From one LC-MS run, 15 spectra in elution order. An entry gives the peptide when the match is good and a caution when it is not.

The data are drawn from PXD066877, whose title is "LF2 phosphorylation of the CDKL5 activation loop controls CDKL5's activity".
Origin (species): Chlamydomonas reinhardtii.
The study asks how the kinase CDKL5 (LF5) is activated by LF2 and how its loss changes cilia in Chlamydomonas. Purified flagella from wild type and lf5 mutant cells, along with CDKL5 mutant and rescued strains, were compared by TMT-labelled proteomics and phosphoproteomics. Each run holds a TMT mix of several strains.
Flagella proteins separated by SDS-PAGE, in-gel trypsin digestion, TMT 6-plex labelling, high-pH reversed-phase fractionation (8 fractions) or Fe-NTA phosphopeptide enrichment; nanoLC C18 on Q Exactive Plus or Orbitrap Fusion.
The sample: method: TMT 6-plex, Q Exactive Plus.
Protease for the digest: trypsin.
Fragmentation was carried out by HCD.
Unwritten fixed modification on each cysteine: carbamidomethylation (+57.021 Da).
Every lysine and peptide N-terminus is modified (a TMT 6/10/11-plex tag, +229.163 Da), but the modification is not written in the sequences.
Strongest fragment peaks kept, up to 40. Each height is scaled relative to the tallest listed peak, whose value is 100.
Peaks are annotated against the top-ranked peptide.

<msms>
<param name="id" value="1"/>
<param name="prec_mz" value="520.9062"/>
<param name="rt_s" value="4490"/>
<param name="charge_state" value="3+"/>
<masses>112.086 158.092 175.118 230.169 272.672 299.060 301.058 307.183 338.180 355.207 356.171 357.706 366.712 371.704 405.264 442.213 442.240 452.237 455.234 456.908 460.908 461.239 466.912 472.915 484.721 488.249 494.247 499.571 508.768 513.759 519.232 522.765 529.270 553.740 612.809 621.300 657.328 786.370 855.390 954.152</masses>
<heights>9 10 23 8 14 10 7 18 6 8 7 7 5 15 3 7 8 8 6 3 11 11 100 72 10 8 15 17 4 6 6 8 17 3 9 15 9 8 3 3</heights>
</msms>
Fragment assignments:
ion	m/z
Imm-R-NH3	112.086
y1-NH3	158.092
y1	175.118
intact tag	230.169
b3^2	272.672
b4-H3PO4^2	307.183
y3-CH4SO	355.207
b4^2	356.171
b5-H3PO4^2	371.704
y4-CH4SO	442.240
b6^2	484.721
p-H3PO4^3	488.249
p-CH4SO^3	499.571
b7-H2O^2	519.232
b8-H3PO4^2	522.765
y5-CH4SO	529.270
y6-CH4SO	657.328
y7-CH4SO	786.370
Candidates:
1. GTRS(+79.97)EQSSPM(+15.99)R - 90%
Calculated mass: 1559.6966 Da; Precursor mass error: +0.1 ppm; Matched intensity: 39%; Cleavages seen: 4 of 10; Taxon: Chlamydomonas reinhardtii

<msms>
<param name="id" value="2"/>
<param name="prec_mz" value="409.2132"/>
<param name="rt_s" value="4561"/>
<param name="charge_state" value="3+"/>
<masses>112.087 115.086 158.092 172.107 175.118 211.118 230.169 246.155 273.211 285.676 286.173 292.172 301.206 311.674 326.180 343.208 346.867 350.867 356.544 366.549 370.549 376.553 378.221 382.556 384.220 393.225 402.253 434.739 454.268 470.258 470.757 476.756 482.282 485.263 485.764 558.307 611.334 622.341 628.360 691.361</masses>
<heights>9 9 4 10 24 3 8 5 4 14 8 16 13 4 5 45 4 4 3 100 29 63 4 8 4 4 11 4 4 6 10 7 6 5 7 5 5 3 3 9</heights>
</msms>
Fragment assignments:
ion	m/z
Imm-R-NH3	112.087
y1-NH3	158.092
y3^2	172.107
y1	175.118
intact tag	230.169
y2	246.155
a1	273.211
y5^2	285.676
b1	301.206
y3-NH3	326.180
y3	343.208
p-H3PO4^3	376.553
b6-H3PO4^2	393.225
b2	402.253
y4-NH3	482.282
b4-H3PO4	558.307
Candidates:
1. ATSS(+79.97)ARPAR - 55%
2. ATS(+79.97)SARPAR - 40%
The doubt is over which residue is modified.
Taxon: Chlamydomonas reinhardtii

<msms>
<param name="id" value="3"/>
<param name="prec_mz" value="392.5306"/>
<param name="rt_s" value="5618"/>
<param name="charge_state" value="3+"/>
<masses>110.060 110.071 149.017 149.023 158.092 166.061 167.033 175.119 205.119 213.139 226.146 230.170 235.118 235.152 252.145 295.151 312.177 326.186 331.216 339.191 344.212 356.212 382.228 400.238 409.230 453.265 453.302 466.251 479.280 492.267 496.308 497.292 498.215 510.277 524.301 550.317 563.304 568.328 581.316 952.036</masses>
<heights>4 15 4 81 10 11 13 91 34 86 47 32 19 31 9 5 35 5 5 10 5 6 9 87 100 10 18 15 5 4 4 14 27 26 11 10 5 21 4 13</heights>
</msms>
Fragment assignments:
ion	m/z
Imm-H	110.071
y1-NH3	158.092
y1	175.119
y3^2	205.119
intact tag	230.170
int. PH	235.118
y2-NH3	295.151
y2	312.177
b1	331.216
b2-H3PO4	400.238
y3	409.230
y4-H2O	492.267
b3-H3PO4	497.292
b2	498.215
y4	510.277
y5-H2O	563.304
b4-H3PO4	568.328
y5	581.316
Candidates:
1. TS(+79.97)PATPHR - 98%
Calculated mass: 1174.5699 Da; Precursor mass error: +0.1 ppm; Matched intensity: 57%; Cleavages seen: 7 of 7; Taxon: Chlamydomonas reinhardtii

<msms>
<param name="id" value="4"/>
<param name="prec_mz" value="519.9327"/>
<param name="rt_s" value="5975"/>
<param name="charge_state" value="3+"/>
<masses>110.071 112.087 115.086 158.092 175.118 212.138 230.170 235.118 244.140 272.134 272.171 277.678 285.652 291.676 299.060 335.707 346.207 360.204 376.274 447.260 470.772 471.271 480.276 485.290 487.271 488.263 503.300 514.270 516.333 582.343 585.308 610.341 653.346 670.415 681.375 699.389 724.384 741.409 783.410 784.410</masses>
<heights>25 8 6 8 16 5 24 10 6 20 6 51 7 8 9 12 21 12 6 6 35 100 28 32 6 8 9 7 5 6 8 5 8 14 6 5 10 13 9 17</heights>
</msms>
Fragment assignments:
ion	m/z
Imm-H	110.071
Imm-R-NH3	112.087
y1-NH3	158.092
y1	175.118
intact tag	230.170
y2	272.171
b5-H3PO4^2	360.204
y4	485.290
p-H3PO4^3	487.271
y10^2	488.263
b4-H3PO4	582.343
y7-NH3	653.346
y8-NH3	724.384
y8	741.409
Candidates:
1. SVS(+79.97)PHAGAGGRPR - 65%
2. S(+79.97)VSPHAGAGGRPR - 35%
The doubt is over which residue is modified.
Taxon: Chlamydomonas reinhardtii

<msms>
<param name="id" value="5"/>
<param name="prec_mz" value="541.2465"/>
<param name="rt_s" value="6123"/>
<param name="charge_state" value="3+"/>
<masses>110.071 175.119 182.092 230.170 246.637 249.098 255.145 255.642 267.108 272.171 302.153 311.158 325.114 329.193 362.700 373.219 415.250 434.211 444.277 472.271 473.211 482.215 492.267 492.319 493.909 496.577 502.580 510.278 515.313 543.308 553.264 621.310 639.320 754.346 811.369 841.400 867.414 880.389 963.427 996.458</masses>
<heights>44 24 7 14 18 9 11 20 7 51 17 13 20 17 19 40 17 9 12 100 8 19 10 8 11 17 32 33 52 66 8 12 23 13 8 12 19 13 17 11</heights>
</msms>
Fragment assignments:
ion	m/z
Imm-H	110.071
y1	175.119
intact tag	230.170
y4-H2O^2	246.637
int. EH-H2O	249.098
y2-NH3	255.145
y4^2	255.642
int. EH	267.108
y2	272.171
y5-H2O^2	311.158
y3	373.219
b3	415.250
a4	444.277
b4	472.271
y4-H2O	492.267
y4	510.278
a5	515.313
b5	543.308
y5-H2O	621.310
y5	639.320
y6	754.346
y8-H3PO4	880.389
Candidates:
1. AGGGATS(+79.97)GDEHTPR - 95%
Calculated mass: 1620.7096 Da; Precursor mass error: +5.0 ppm; Matched intensity: 70%; Cleavages seen: 9 of 13; Taxon: Chlamydomonas reinhardtii

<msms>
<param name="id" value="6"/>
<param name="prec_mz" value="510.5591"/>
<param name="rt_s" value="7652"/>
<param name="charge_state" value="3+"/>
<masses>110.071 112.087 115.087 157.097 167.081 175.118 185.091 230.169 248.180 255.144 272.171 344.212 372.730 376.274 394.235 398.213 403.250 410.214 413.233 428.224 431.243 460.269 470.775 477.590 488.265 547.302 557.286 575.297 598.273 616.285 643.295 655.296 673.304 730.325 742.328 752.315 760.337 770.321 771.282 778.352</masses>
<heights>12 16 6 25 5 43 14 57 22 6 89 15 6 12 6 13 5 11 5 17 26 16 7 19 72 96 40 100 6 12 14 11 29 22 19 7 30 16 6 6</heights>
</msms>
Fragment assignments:
ion	m/z
Imm-R-NH3	112.087
int. SP-CO	157.097
int. SP-H2O	167.081
y1	175.118
int. SP	185.091
intact tag	230.169
y2-NH3	255.144
y2	272.171
b2	344.212
a3	403.250
b3-H2O	413.233
y4-H3PO4	428.224
b3	431.243
a4	460.269
b4	488.265
a5	547.302
b5-H2O	557.286
b5	575.297
y6-H3PO4	616.285
y7-H3PO4	673.304
y8-H3PO4	760.337
y7	771.282
Candidates:
1. GGSGSPSGGMSS(+79.97)PR - 85%
2. GGSGSPSGGMS(+79.97)SPR - 15%
The doubt is over which residue is modified.
Calculated mass: 1528.6544 Da; Precursor mass error: +0.7 ppm; Matched intensity: 77%; Cleavages seen: 7 of 13

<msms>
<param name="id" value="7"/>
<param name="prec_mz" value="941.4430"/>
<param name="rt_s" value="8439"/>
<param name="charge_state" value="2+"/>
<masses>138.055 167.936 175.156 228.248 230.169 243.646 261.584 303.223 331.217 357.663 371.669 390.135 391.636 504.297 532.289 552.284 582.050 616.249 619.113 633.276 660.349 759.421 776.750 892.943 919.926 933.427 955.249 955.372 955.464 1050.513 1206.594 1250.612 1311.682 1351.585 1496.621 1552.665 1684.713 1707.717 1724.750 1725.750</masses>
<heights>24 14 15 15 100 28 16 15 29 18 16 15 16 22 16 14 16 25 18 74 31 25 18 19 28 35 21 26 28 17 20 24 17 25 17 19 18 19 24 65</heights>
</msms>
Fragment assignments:
ion	m/z
intact tag	230.169
a1	303.223
b1	331.217
a3	504.297
b3	532.289
y5-NH3	616.249
y5	633.276
b5	660.349
b6	759.421
Candidates:
1. TNSAGVSACATPSNCR - 90%
Calculated mass: 1880.8672 Da; Precursor mass error: +2.3 ppm; Matched intensity: 34%; Cleavages seen: 5 of 15

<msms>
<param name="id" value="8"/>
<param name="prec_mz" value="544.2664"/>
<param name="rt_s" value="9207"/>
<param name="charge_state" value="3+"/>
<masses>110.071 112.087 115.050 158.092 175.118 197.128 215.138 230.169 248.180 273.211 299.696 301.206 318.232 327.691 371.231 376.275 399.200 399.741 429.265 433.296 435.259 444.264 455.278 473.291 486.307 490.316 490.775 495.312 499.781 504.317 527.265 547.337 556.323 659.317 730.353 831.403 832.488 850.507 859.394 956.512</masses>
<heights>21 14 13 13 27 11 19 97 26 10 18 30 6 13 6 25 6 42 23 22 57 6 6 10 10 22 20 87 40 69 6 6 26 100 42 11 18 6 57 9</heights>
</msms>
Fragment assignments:
ion	m/z
intact tag	230.169
y1	376.275
y2	433.296
b3-H2O	455.278
b3	473.291
y3	490.316
y4	547.337
b4-H3PO4	556.323
Candidates:
1. VSGT(+79.97)SGDGGGGGGK - 40%
2. VS(+79.97)GTSGDGGGGGGK - 25%
3. VSGTS(+79.97)GDGGGGGGK - 25%
The doubt is over which residue is modified.
Taxon: Chlamydomonas reinhardtii

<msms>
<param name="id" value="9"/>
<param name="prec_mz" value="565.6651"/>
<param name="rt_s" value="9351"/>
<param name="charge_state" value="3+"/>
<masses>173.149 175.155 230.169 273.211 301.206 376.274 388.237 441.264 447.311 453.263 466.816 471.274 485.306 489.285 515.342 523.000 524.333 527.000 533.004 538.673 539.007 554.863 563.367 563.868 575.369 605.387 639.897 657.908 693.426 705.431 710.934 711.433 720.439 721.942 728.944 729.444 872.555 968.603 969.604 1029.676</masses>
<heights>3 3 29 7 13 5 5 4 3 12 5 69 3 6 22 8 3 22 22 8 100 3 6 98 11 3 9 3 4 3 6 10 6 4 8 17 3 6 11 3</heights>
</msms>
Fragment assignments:
ion	m/z
intact tag	230.169
a1	273.211
b1	301.206
y1	376.274
b2	388.237
y2	447.311
y5^2	466.816
b3-H3PO4	471.274
y6^2	515.342
p-H3PO4^3	533.004
y7^2	563.868
y4	575.369
y8-H3PO4^2	605.387
y6	1029.676
Candidates:
1. AST(+79.97)PPKGAAK - 99%
Calculated mass: 1693.9737 Da; Precursor mass error: -0.1 ppm; Matched intensity: 52%; Cleavages seen: 8 of 9; Taxon: Chlamydomonas reinhardtii

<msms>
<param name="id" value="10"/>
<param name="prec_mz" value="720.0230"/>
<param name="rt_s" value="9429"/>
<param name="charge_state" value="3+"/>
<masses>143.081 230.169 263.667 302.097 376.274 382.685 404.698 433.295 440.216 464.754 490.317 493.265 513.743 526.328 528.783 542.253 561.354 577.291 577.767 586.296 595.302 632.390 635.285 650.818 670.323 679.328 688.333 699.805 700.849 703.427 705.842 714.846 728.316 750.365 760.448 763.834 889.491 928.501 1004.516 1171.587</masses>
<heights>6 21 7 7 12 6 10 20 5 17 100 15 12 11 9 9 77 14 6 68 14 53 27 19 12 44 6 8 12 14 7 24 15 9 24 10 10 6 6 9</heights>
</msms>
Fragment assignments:
ion	m/z
int. AA	143.081
intact tag	230.169
b3-H3PO4^2	263.667
int. DEG	302.097
y1	376.274
b5-H2O^2	404.698
y2	433.295
b6-H2O^2	440.216
b7-H3PO4^2	464.754
y3	490.317
b8-H3PO4^2	493.265
b7^2	513.743
b3-H3PO4	526.328
b9-H3PO4^2	528.783
b8^2	542.253
y4	561.354
b9^2	577.767
b10-H3PO4^2	586.296
y5	632.390
b10^2	635.285
b11-H3PO4^2	650.818
b12-H3PO4^2	679.328
b11^2	699.805
y6	703.427
b13-H3PO4^2	714.846
b12^2	728.316
b14-H3PO4^2	750.365
y7	760.448
b13^2	763.834
y8	889.491
b7-H3PO4	928.501
y9	1004.516
b10-H3PO4	1171.587
Candidates:
1. RAS(+79.97)TTAEGADEGAAAGGK - 90%
2. RASTT(+79.97)AEGADEGAAAGGK - 5%
The doubt is over which residue is modified.
Calculated mass: 2157.0469 Da; Precursor mass error: +0.1 ppm; Matched intensity: 91%; Cleavages seen: 11 of 17; Taxon: Chlamydomonas reinhardtii

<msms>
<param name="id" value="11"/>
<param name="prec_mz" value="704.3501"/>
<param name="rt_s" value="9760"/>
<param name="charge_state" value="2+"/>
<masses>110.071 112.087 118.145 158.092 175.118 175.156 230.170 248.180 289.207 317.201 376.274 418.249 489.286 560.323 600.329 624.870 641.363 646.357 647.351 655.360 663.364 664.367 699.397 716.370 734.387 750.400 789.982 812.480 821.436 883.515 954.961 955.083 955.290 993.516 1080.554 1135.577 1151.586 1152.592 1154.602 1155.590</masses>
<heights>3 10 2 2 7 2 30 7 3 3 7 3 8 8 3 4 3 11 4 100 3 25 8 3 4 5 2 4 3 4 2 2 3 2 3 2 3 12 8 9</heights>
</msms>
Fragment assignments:
ion	m/z
intact tag	230.170
a1	289.207
b1	317.201
y1	376.274
b2	418.249
b3	489.286
b4	560.323
b5	647.351
p-H3PO4^2	655.360
y4-H3PO4	663.364
b6-H2O	716.370
b6	734.387
y5-H3PO4	750.400
y6-H3PO4	821.436
y8-H3PO4	993.516
Candidates:
1. STAASSMS(+79.97)K - 90%
2. STAASS(+79.97)MSK - 10%
The doubt is over which residue is modified.
Calculated mass: 1406.6882 Da; Precursor mass error: -1.8 ppm; Matched intensity: 57%; Cleavages seen: 7 of 8; Taxon: Chlamydomonas reinhardtii

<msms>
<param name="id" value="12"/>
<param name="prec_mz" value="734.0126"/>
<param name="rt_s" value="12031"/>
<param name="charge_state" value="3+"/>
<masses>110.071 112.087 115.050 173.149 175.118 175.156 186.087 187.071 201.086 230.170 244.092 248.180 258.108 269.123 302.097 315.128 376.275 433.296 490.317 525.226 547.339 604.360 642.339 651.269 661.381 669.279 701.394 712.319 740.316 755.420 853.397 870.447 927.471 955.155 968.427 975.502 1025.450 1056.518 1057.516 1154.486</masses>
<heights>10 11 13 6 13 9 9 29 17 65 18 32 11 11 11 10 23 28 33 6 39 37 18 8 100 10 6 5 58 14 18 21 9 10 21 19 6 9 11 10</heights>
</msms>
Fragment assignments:
ion	m/z
int. GG	115.050
int. AGG	186.087
int. GE	187.071
int. EA	201.086
intact tag	230.170
int. GGE	244.092
int. GEA	258.108
int. DGE	302.097
int. GEAG	315.128
y1	376.275
y2	433.296
y3	490.317
b3	525.226
y4	547.339
y5	604.360
b6-H3PO4	642.339
b5-H2O	651.269
y6	661.381
b5	669.279
a6	712.319
b6	740.316
b7-H3PO4	755.420
b7	853.397
b8-H3PO4	870.447
b9-H3PO4	927.471
b8	968.427
y10	975.502
b9	1025.450
b10-H3PO4	1056.518
b10-H3PO4 M+1	1057.516
b10	1154.486
Candidates:
1. S(+79.97)AGSGALDGEAGGEAGGGGGK - 90%
2. SAGS(+79.97)GALDGEAGGEAGGGGGK - 10%
The doubt is over which residue is modified.
Calculated mass: 2199.0211 Da; Precursor mass error: -2.3 ppm; Matched intensity: 86%; Cleavages seen: 14 of 20; Taxon: Chlamydomonas reinhardtii

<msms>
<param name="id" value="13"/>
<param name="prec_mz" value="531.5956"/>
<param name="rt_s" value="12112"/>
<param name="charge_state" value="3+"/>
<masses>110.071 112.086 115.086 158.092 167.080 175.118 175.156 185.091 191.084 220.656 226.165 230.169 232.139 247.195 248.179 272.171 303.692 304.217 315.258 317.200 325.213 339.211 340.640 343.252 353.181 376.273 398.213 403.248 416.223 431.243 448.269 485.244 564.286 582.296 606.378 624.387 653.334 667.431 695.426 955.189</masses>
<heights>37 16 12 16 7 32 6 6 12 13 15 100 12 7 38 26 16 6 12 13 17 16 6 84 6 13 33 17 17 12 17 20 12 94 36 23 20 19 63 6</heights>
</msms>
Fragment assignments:
ion	m/z
Imm-R-NH3	112.086
y1-NH3	158.092
int. PS-H2O	167.080
y1	175.118
int. PS	185.091
intact tag	230.169
y2	232.139
a1	315.258
y6^2	340.640
b1	343.252
int. PPSA	353.181
y4-H2O	398.213
y4	416.223
y5-H3PO4	485.244
y6-H3PO4	582.296
b4-H2O	606.378
b4	624.387
y7-H3PO4	653.334
a5	667.431
b5	695.426
Candidates:
1. LPPSAM(+15.99)APS(+79.97)PSGR - 95%
Calculated mass: 1591.7632 Da; Precursor mass error: +1.1 ppm; Matched intensity: 67%; Cleavages seen: 7 of 12; Taxon: Chlamydomonas reinhardtii

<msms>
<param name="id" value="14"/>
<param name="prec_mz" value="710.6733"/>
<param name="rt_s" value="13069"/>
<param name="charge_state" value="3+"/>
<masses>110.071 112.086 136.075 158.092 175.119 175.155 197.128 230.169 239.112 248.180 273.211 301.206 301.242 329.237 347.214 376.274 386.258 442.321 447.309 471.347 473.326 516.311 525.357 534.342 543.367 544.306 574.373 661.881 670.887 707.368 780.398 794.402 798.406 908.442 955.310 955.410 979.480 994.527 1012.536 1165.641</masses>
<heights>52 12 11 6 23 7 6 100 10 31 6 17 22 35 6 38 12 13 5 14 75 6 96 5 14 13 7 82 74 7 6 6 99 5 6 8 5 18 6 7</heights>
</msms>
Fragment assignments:
ion	m/z
Imm-H	110.071
Imm-Y	136.075
intact tag	230.169
a1	273.211
b1	301.206
y4-H3PO4^2	347.214
y1	376.274
y2	473.326
a3	516.311
b3	544.306
b4	707.368
b5	794.402
b6	908.442
b7	979.480
Candidates:
1. AGWYSNADSGTHT(+79.97)PK - 45%
2. AGWYSNADSGT(+79.97)HTPK - 35%
3. AGWYSNADS(+79.97)GTHTPK - 20%
The doubt is over which residue is modified.
Taxon: Chlamydomonas reinhardtii

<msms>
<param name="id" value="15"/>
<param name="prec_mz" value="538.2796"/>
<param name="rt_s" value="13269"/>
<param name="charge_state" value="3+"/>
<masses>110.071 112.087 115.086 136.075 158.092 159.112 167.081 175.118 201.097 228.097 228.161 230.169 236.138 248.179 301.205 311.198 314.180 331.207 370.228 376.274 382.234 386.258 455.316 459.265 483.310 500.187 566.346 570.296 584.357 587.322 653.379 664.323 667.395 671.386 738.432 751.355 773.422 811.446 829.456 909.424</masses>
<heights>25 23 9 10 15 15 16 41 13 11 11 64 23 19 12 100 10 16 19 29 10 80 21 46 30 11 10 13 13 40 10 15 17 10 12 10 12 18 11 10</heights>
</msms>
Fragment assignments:
ion	m/z
Imm-R-NH3	112.087
y1-NH3	158.092
y1	175.118
intact tag	230.169
b1	301.205
y3-NH3	314.180
y3	331.207
b2-H3PO4	370.228
y5	459.265
b3-H3PO4	483.310
y6-NH3	570.296
b4-H3PO4	584.357
y6	587.322
b4-H2O	664.323
b5-H3PO4	671.386
b5-H2O	751.355
y8	773.422
b7-H3PO4	829.456
b7-H2O	909.424
Candidates:
1. AS(+79.97)LTSASVQGAGVR - 99%
Calculated mass: 1611.8184 Da; Precursor mass error: -0.9 ppm; Matched intensity: 47%; Cleavages seen: 6 of 13; Taxon: Chlamydomonas reinhardtii